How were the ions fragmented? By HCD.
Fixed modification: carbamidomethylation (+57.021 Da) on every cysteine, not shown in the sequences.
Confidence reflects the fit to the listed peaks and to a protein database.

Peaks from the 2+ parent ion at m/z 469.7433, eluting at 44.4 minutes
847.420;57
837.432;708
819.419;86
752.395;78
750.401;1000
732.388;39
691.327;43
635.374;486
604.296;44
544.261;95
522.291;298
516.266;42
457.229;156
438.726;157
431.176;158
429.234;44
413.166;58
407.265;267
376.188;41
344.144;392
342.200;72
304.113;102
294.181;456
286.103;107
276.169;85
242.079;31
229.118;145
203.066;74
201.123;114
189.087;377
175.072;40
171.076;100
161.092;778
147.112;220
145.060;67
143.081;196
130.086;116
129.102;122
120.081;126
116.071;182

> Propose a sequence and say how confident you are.
TSDLDLFK (99%)

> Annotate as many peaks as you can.
imm(F) = 120.081, y1-H2O = 129.102, y1-NH3 = 130.086, y1 = 147.112, a2 = 161.092, b2-H2O = 171.076, int. SD-CO = 175.072, b2 = 189.087, int. DL-CO = 201.123, int. SD = 203.066, int. DL = 229.118, y2-H2O = 276.169, b3-H2O = 286.103, y2 = 294.181, b3 = 304.113, int. LDL = 342.200, int. DLD = 344.144, int. DLF = 376.188, y3 = 407.265, int. SDLD = 431.176, int. DLDL = 457.229, y4 = 522.291, y5 = 635.374, y6-H2O = 732.388, y6 = 750.401, y7-H2O = 819.419, y7 = 837.432